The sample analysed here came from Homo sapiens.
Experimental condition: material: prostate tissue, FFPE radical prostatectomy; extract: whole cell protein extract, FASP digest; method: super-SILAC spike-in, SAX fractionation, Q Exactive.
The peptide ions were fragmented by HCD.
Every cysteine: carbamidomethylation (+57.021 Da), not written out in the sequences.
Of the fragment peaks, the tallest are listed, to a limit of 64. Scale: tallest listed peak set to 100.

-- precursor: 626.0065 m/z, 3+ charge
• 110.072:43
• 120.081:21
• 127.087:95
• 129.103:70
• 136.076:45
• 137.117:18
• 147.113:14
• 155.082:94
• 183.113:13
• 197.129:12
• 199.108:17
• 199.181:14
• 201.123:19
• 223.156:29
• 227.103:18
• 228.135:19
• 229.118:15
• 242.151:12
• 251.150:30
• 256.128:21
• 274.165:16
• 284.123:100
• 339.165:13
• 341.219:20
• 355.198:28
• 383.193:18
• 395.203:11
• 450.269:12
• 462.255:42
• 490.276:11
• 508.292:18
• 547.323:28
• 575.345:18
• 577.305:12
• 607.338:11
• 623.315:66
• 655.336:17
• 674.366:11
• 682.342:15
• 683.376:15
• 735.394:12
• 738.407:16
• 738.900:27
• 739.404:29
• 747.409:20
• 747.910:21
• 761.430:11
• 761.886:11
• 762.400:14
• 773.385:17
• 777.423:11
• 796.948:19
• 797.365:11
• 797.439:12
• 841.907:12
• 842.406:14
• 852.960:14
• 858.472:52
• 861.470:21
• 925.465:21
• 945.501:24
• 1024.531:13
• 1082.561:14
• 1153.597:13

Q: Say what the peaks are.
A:
ion	m/z
y(4)	462.255
y(5) +L	575.345
y(6) +W	761.430
y(7) +P	858.472
y(8) +S	945.501
y(9) +H	1082.561
y(10) +A	1153.597
y(10)++	577.305
y(12)++ +LV	683.376
y(13)++ +Q	747.409
y(14)++ +V	796.948
y(15)++ +E	861.470
b(2) +GP	155.082
b(3) +E	284.123
b(4) +V	383.193
y(2)-H2O	201.123
y(12)-H2O++	674.366
y(13)-H2O++	738.407
y(13)-NH3++	738.900
y(15)-NH3++	852.960
b(8)-NH3	777.423
a(2)	127.087
a(3)	256.128
a(4)	355.198
int(PE-CO)	199.108
int(PE)	227.103
int(VQ)	228.135
int(EV)	229.118
int(QL)	242.151
int(VQL)	341.219
int(VAHS)	395.203
imm(H)	110.072
y(13)-NH3++ 13C	739.404
y(13)++ 13C	747.910

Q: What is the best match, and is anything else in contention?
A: GPEVQLVAHSPWLKDSL 99%

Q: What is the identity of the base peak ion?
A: mz=284.123; ion=b(3); description=the first 3 residues (GPE), charge 1+

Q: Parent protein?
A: Complement C4-A (C4A, P0C0L4), residues 105 to 121 (other genes whose proteins hold it: 1).

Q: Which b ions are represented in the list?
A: b2, b3 and b4.